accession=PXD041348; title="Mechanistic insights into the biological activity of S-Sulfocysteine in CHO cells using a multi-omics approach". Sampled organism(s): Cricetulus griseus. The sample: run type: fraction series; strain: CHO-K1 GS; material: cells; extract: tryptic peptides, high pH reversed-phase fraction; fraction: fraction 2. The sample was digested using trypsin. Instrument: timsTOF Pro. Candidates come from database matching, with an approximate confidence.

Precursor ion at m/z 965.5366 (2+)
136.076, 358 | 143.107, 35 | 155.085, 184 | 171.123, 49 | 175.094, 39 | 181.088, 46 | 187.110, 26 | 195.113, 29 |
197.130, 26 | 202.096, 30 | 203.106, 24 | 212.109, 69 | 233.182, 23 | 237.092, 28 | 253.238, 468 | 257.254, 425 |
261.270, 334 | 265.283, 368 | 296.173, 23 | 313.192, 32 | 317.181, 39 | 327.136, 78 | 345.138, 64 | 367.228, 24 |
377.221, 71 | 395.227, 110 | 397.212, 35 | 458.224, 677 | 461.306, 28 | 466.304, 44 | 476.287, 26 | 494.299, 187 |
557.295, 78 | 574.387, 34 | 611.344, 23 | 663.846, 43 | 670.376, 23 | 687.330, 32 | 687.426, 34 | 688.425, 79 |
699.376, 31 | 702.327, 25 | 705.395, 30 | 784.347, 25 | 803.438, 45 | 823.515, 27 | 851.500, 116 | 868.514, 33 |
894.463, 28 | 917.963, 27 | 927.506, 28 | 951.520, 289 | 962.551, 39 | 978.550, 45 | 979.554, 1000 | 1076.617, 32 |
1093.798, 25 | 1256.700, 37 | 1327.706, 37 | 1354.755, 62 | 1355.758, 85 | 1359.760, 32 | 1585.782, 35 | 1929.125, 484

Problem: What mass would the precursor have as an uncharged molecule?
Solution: 1929.059 Da, obtained as 2 × (m/z − 1.00728).

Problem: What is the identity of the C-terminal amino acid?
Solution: Leucine or isoleucine [L/I].

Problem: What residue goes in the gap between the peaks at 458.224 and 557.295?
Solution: The residue matching the gap of 99.071 is valine (V), residue mass 99.068.

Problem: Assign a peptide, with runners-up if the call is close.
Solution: {"(+304.21)-VGINYQPPTVVPGGDL": "99%"}

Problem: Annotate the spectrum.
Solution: Y immonium 136.08; internal-PP 195.11; internal-VP 197.13; internal-PPTV 395.23; y5 458.22; b2 461.31; internal-PPTVV 494.30; y6 557.30; b3 574.39; b4 688.43; b5 851.50; y10 951.52; b6 979.55; b7 1076.62; b9-H2O 1256.70; b10-H2O 1355.76

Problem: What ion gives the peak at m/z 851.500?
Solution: Ion b5 is the peak at m/z 851.500: the first 5 residues (VGINY), charge 1+.

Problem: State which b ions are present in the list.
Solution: b2, b3, b4, b5, b6 and b7.